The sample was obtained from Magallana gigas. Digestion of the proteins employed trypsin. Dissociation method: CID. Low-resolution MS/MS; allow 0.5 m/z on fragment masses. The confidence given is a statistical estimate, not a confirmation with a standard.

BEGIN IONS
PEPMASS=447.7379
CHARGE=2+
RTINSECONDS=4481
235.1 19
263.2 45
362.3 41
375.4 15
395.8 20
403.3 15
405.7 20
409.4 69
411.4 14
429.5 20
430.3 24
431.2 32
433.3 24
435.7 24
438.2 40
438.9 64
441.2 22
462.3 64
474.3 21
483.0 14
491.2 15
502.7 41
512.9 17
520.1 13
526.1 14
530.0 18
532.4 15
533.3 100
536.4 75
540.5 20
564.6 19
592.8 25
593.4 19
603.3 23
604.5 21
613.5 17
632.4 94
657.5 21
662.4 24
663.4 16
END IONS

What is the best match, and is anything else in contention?
FDVASLSR
Posterior probability: 98%
Not ruled out: n/a

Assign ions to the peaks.
y3 375.4 | y4 462.3 | y5 533.3 | y6 632.4 | b2 263.2 | b3 362.3 | b4 433.3 | a2 235.1 | precursor-H2O++ 438.9

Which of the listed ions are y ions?
y3, y4, y5 and y6.

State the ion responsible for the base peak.
m/z 533.3 is assigned as y5, that is, the last 5 residues (ASLSR), charge 1+.